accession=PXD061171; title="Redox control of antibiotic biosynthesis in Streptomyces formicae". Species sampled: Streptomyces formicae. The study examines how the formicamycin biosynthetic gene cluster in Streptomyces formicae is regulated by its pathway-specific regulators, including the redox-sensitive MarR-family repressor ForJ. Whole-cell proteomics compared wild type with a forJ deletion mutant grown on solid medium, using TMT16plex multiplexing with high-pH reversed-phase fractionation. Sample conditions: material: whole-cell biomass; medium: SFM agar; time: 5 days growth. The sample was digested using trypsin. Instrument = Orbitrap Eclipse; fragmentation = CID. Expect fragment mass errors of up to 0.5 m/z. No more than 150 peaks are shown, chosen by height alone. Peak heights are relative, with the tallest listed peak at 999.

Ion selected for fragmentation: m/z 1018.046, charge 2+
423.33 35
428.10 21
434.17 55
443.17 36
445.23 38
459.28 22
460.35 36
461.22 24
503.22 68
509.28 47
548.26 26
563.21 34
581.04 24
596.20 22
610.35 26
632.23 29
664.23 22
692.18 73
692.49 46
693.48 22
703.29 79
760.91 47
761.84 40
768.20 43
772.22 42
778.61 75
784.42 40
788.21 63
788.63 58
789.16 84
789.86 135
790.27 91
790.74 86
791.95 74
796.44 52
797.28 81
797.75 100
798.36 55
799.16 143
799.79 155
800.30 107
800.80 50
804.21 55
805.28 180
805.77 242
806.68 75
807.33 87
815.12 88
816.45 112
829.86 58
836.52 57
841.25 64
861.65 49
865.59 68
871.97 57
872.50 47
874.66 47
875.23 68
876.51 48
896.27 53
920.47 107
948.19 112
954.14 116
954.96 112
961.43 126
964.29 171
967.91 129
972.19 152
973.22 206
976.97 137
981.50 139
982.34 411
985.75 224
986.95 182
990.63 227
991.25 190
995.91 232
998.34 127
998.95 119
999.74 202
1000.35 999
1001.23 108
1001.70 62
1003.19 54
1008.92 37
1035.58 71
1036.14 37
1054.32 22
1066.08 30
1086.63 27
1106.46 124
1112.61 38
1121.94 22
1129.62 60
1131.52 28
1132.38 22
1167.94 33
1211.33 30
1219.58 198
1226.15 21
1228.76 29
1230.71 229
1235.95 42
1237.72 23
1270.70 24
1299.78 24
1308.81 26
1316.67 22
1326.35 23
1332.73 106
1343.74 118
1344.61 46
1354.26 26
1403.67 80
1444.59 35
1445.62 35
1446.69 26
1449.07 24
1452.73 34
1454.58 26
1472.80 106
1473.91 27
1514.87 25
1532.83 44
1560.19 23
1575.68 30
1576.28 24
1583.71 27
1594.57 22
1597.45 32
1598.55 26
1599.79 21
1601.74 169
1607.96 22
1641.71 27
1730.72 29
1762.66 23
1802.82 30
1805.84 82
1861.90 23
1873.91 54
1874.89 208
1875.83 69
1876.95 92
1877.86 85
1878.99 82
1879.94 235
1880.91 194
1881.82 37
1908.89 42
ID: (tmtpro)-EEEITEAIIAELGGTR
Confidence in the match: secure, 99%
Modifications: a TMTpro tag on the N-terminus | Intensity explained: 26% | Source protein: Aldehyde dehydrogenase (KY5_4437, A0A291QDC7) | Position in protein: 84-99
Ions assigned:
b1+ 434.17
y5+ 503.22
b2+ 563.21
y6+ 632.23
a3+ 664.23
b3+ 692.18
y7+ 703.29
b4+ 805.28
y8+ 816.45
y10+ 1000.35
y10+ isotope 1001.23
b6+ 1035.58
b7+ 1106.46
y11-NH3+ 1112.61
y11+ 1129.62
b8+ 1219.58
y12+ 1230.71
b9+ 1332.73
y13+ 1343.74
y13+ isotope 1344.61
b10+ 1403.67
y14+ 1472.80
y14+ isotope 1473.91
b11-H2O+ 1514.87
b11+ 1532.83
y15-H2O+ 1583.71
y15+ 1601.74